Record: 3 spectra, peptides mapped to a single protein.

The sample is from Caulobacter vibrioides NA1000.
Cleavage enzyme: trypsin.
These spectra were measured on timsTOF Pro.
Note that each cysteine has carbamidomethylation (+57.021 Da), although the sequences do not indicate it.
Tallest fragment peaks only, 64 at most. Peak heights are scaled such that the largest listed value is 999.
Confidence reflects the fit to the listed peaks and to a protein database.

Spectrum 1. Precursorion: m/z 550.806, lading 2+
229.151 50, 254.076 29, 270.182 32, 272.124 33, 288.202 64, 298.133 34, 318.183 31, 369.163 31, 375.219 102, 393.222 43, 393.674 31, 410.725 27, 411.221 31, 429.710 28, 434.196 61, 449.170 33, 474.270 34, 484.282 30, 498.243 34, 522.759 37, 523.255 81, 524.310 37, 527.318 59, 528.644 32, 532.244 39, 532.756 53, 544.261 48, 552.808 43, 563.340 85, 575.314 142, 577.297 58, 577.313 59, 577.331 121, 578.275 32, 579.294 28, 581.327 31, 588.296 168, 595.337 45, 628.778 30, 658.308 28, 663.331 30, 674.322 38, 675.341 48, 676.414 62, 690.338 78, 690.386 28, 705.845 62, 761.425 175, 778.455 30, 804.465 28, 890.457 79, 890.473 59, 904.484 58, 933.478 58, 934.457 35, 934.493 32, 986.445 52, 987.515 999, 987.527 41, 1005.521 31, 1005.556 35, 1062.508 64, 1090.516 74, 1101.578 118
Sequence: LPEALAMVEK
Confidence: confident, 99%
Annotation: 375.219: y3 +VEK; 577.297: y5 +AM; 690.386: y6 +L; 761.425: y7 +A; 890.473: y8 +E; 987.515: y9 +P; 411.221: b4; 524.310: b5 +L; 595.337: b6 +A; 577.331: b6-H2O

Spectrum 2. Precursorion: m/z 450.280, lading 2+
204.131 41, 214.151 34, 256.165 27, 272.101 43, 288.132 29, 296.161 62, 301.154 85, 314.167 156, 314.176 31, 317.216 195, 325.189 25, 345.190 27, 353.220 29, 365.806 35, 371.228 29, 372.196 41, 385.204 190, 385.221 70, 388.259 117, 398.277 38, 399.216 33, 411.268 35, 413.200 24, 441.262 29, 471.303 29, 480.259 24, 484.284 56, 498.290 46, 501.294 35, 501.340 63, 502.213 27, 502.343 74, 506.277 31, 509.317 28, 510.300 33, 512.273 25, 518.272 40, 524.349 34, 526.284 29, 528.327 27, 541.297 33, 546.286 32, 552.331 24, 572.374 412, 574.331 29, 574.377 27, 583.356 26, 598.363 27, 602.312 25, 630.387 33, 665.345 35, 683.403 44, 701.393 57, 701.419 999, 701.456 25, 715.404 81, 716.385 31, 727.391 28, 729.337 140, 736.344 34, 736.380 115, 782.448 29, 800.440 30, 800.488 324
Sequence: VVEALALGK
Confidence: confident, 99%
Annotation: 204.131: y2 +GK; 317.216: y3 +L; 388.259: y4 +A; 501.340: y5 +L; 572.374: y6 +A; 701.419: y7 +E; 800.488: y8 +V; 399.216: b4; 583.356: b6 +LA; 371.228: y4-NH3; 683.403: y7-H2O; 256.165: int. ALA

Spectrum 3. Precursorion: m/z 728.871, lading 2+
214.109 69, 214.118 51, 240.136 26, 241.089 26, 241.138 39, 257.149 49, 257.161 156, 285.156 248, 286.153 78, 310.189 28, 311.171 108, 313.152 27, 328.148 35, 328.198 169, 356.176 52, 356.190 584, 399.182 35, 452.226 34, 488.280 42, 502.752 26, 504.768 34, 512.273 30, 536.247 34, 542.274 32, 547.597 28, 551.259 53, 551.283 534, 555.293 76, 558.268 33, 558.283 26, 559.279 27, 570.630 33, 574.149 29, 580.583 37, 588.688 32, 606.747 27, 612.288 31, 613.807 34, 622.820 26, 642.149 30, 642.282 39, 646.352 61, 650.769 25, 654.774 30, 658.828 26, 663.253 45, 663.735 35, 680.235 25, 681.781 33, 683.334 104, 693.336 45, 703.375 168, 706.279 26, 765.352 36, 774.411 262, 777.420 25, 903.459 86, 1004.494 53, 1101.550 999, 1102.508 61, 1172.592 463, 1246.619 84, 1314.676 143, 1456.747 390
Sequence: AAAAAPTEAGGTEAIR
Confidence: confident, 99%
Annotation: 488.280: y4; 646.352: y6 +GT; 703.375: y7 +G; 774.411: y8 +A; 903.459: y9 +E; 452.226: y9++; 1004.494: y10 +T; 502.752: y10++; 1101.550: y11 +P; 551.283: y11++; 1172.592: y12 +A; 1314.676: y14 +AA; 214.118: b3 +AAA; 285.156: b4 +A; 356.190: b5 +A; 683.334: b8 +PTE; 542.274: y11-H2O++; 613.807: y13-NH3++; 257.161: a4; 328.198: a5; 240.136: int. AAP; 311.171: int. AAAP; 328.148: int. PTE

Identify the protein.
Tetratricopeptide repeat family protein (CCNA_01396, A0A0H3C996).

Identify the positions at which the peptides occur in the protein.
AAAAAPTEAGGTEAIR (97-112), VVEALALGK (120-128), LPEALAMVEK (463-472).

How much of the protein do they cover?
6% of the sequence (35 out of 576 residues).